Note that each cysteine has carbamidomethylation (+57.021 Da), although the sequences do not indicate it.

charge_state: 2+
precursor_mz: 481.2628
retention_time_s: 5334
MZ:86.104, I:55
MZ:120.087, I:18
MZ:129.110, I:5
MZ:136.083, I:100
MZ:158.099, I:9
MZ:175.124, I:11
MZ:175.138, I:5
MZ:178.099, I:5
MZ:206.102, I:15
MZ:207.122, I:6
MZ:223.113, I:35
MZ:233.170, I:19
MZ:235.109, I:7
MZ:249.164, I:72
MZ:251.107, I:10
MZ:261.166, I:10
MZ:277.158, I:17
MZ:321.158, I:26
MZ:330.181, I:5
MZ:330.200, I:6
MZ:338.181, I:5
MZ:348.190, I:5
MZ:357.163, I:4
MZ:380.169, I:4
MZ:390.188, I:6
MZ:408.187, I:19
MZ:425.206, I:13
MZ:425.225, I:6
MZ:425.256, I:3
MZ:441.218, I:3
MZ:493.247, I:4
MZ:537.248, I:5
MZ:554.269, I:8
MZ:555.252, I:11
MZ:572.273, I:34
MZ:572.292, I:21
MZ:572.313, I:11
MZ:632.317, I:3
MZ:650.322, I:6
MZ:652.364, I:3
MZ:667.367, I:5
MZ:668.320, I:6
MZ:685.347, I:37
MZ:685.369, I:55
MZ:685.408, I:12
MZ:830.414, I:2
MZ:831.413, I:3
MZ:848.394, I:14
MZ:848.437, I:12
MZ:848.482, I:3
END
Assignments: 175.124 (y1), 338.181 (y2), 425.206 (y3), 572.292 (y4), 685.369 (y5), 848.437 (y6), 277.158 (b2), 158.099 (y1-NH3), 321.158 (y2-NH3), 408.187 (y3-NH3), 554.269 (y4-H2O), 555.252 (y4-NH3), 667.367 (y5-H2O), 668.320 (y5-NH3), 830.414 (y6-H2O), 831.413 (y6-NH3), 249.164 (a2), 330.181 (int(LFS-H2O)), 348.190 (int(LFS))
Best match: LYLFSYR
Reliability: 99%
Elemental formula: C48H68N10O11
Calculated mass: 960.5069 Da
Backbone bonds with an ion: 6 of 6
Observed mass: 960.511 Da
Residues whose order the peaks leave open: none

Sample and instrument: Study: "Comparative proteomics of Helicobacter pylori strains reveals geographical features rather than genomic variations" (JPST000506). Sample conditions: organism: Helicobacter pylori. The sample was digested using trypsin.